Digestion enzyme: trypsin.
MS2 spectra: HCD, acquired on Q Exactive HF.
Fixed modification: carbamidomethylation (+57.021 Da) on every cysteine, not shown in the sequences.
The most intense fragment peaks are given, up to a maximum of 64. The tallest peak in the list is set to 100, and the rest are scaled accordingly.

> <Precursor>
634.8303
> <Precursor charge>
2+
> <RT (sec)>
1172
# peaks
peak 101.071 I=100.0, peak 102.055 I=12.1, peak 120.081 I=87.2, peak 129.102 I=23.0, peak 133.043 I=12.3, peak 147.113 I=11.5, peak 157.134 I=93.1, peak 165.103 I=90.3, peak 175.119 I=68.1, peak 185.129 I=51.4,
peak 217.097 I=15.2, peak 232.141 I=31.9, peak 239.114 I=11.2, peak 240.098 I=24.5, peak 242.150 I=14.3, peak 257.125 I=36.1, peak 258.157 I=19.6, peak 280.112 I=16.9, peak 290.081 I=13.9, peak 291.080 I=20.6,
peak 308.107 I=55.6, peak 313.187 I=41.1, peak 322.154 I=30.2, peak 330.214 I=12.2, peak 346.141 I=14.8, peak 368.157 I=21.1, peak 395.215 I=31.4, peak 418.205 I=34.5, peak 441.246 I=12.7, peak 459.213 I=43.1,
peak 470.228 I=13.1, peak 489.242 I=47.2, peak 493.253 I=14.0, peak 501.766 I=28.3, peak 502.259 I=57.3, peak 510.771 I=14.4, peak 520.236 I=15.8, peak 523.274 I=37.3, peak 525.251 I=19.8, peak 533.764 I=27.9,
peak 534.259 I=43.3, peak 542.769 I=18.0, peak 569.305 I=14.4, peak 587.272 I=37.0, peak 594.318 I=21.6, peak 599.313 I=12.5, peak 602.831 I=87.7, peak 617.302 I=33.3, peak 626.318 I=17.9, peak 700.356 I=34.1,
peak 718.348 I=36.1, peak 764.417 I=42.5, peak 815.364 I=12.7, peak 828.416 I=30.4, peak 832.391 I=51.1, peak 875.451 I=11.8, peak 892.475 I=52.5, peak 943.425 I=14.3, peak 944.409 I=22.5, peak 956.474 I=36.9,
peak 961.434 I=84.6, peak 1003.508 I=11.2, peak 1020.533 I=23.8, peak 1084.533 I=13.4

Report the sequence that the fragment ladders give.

With m/z 634.8303 and charge 2+, the precursor has a neutral mass of 1267.646 Da.

y ions, from the C-terminus, starting at water plus a proton (19.018):
y1 175.119: +156.101 = R
y2 322.154: +147.035 = M(+15.99)
y3 459.213: +137.059 = H
y4 587.272: +128.059 = Q
y5 700.356: +113.084 = L/I
y6 828.416: +128.060 = Q
y7 956.474: +128.058 = Q
y8 1084.533: +128.059 = Q
What is left from the last y ion to MH+: 184.12 = tentatively A + L/I, order unknown

b ladder, read from the N-terminal end, beginning with a proton (1.007):
b2 185.129: +184.122 = tentatively A + L/I, order unknown
b3 313.187: +128.058 = Q
b4 441.246: +128.059 = Q
b5 569.305: +128.059 = Q

Combined: [184.122]QQQLQHM(+15.99)R. These steps give only the mass of each gap. L = Leu or Ile.

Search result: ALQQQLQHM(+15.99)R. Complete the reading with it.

Gap 184.122 -> AL (184.121)
The peptide's calculated mass is 1267.646 Da.

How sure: 99%
Annotation:
immonium Q: 101.071
a2: 157.134
y1: 175.119
b2: 185.129
y2-64: 258.157
b3: 313.187
y2: 322.154
y3-64: 395.215
b4: 441.246
y3: 459.213
y7-17^2+: 470.228
y8-64^2+: 510.771
y4-64: 523.274
y8-17^2+: 534.259
y8^2+: 542.769
b5: 569.305
y4: 587.272
y9^2+: 599.313
precursor-64^2+: 602.831
precursor-17^2+: 626.318
y5: 700.356
y6-64: 764.417
y6: 828.416
y7-64: 892.475
y7: 956.474
y8-64: 1020.533
y8: 1084.533
Further peaks fit a co-eluting peptide: FCENTQAGEGR/2 at m/z 634.77, with y2 232.141, b2 308.107, y4 418.205, y5 489.242, y6 617.302, y7 718.348, y8 832.391, y9 961.434